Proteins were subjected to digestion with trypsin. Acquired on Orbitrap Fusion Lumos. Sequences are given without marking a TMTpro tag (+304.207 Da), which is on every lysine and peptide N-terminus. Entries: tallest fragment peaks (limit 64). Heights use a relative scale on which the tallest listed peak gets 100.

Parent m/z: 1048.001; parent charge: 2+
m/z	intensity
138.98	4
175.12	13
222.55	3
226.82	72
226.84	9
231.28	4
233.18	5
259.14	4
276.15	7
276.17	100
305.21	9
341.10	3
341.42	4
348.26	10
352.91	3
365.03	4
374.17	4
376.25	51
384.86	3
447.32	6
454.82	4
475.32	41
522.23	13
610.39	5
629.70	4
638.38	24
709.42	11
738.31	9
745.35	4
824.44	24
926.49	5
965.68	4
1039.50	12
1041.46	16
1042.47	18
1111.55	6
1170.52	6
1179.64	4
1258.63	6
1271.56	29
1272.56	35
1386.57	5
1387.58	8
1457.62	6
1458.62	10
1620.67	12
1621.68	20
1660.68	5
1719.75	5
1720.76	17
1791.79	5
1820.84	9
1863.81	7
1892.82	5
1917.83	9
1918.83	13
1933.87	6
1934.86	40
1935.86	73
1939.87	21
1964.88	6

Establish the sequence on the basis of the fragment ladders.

The precursor appears at m/z 1048.001 with charge 2+; its neutral mass is 2093.987 Da.

Start at 19.018 (water plus a proton) and follow the y series from the C-terminus:
y1 175.12: +156.10 = R
y2 276.17: +101.05 = T
y4 522.23: +246.06 = maybe D + M; order not shown
y6 738.31: +216.08 = maybe C + L/I, or D + T, or E + S; order not shown
y(n) 1041.46: +303.15 = maybe F + R, or M(+15.99) + R; order not shown
y(n) 1170.52: +129.06 = E
y(n) 1271.56: +101.04 = T
y(n) 1386.57: +115.01 = D
y(n) 1457.62: +71.05 = A
y(n) 1620.67: +163.05 = Y
y(n) 1719.75: +99.08 = V
From: last y ion; to: whole peptide (MH+); difference: 375.24 = A with the terminal +304.21

b ladder, read from the N-terminal end, beginning with a proton (1.007):
b1 376.25: +375.24 = A with the terminal +304.21
b2 475.32: +99.07 = V
b3 638.38: +163.06 = Y
b4 709.42: +71.04 = A
b5 824.44: +115.02 = D
b(n) 1111.55: +287.11 = maybe T + W; order not shown
b(n) 1258.63: +147.08 = F

b 1111.55 plus y 1041.46 differs from the neutral mass plus two protons by 57.01 = G
b 1258.63 plus y 738.31 differs from the neutral mass plus two protons by 99.06 = V

The steps fix AVYADTEGFV<216.08><246.06>TR, where a mass stands for residues that they leave open.

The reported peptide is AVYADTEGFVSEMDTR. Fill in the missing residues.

SE weighs 216.075, for the gap of 216.08.
MD weighs 246.067, for the gap of 246.06.
Its calculated mass is 2093.990 Da, and the precursor gives 2093.987.

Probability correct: 0.99
Peaks accounted for:
175.12 → y1
259.14 → y2-NH3
276.17 → y2
305.21 → intact tag
348.26 → a1
374.17 → y3-NH3
376.25 → b1
447.32 → a2
475.32 → b2
522.23 → y4
610.39 → a3
638.38 → b3
709.42 → b4
738.31 → y6
824.44 → b5
1039.50 → precursor-NH3 2+
1041.46 → y9
1042.47 → y9 iso1
1111.55 → b8
1170.52 → y10
1258.63 → b9
1271.56 → y11
1272.56 → y11 iso1
1386.57 → y12
1387.58 → y12 iso1
1457.62 → y13
1458.62 → y13 iso1
1620.67 → y14
1621.68 → y14 iso1
1719.75 → y15